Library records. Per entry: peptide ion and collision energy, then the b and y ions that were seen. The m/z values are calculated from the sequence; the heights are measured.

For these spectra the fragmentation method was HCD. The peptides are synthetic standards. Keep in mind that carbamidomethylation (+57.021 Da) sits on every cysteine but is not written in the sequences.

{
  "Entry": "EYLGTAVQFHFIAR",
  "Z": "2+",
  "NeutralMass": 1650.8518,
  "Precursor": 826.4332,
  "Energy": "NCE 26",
  "mz_array": [175.119, 246.156, 293.113, 506.309, 509.285, 595.327, 623.838, 635.304, 643.367, 680.380, 734.372, 761.912, 790.436, 918.494, 1017.563, 1088.600, 1189.648, 1246.669, 1359.753],
  "intensity_array": [48, 45, 100, 36, 26, 33, 74, 21, 38, 100, 24, 19, 67, 88, 88, 67, 29, 93, 26],
  "label": ["y1", "y2", "b2", "y4", "y8++", "y10++", "y11++", "b6", "y5", "y12++", "b7", "y13++", "y6", "y7", "y8", "y9", "y10", "y11", "y12"]
}

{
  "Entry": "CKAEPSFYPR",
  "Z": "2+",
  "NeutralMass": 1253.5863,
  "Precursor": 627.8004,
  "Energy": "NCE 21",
  "mz_array": [175.119, 272.172, 289.133, 360.170, 435.235, 489.213, 547.785, 582.303, 669.336, 766.388, 895.431, 966.468, 983.429],
  "intensity_array": [2, 7, 48, 29, 4, 68, 10, 8, 3, 100, 24, 81, 4],
  "label": ["y1", "y2", "b2", "b3", "y3", "b4", "y9++", "y4", "y5", "y6", "y7", "y8", "b8"]
}

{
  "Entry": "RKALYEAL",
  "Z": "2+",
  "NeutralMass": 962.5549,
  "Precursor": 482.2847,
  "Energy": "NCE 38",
  "mz_array": [132.102, 203.139, 235.166, 285.203, 316.698, 356.240, 381.219, 416.737, 469.325, 632.388, 761.430, 832.468],
  "intensity_array": [100, 49, 2, 6, 4, 15, 7, 6, 42, 38, 99, 24],
  "label": ["y1", "y2", "b4++", "b2", "b5++", "b3", "b6++", "b7++", "b4", "b5", "b6", "b7"]
}